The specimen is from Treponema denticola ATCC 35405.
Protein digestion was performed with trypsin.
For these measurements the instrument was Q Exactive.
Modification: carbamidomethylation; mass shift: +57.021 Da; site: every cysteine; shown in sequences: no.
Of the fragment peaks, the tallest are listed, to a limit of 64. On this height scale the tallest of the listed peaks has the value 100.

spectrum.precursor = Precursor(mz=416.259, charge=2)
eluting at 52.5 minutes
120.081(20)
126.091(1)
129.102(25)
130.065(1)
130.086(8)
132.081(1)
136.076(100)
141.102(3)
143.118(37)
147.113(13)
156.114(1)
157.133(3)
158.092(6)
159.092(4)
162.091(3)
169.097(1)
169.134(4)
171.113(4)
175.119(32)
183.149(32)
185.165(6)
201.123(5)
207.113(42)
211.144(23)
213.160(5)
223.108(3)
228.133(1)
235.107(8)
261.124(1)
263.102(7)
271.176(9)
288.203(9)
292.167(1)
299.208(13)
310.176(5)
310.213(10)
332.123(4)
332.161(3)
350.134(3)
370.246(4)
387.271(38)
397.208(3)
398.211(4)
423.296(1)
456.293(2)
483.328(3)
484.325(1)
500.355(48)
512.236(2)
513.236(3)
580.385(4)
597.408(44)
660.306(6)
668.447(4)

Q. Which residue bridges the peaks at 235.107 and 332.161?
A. Taking the difference yields 97.054, in agreement with proline (P), residue mass 97.053.

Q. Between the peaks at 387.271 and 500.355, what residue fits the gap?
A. The step is 113.084; leucine or isoleucine (L/I) has residue mass 113.084 and matches it.

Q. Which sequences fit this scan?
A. YAPLVLR - 0.99

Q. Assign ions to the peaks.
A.
  136.076 Y immonium
  500.355 y4
  597.408 y5
  207.113 a2
  387.271 y3
  175.119 y1
  183.149 internal PL-CO
  211.144 internal PL
  299.208 y5(2+)
  310.213 internal PLV
  271.176 y2-NH3
  288.203 y2
  235.107 b2
  185.165 internal LV-CO
  158.092 y1-NH3
  213.160 internal LV
  668.447 y6
  580.385 y5-NH3
  370.246 y3-NH3
  332.161 b3
  483.328 y4-NH3
  141.102 internal AP-CO
  423.296 internal PLVL
  169.097 internal AP

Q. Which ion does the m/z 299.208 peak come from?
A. m/z 299.208, ion y5(2+), the last 5 residues (PLVLR), charge 2+.

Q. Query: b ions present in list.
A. b2 and b3.

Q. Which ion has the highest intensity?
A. The peak at m/z 136.076 belongs to Y immonium, i.e. the immonium ion of tyrosine.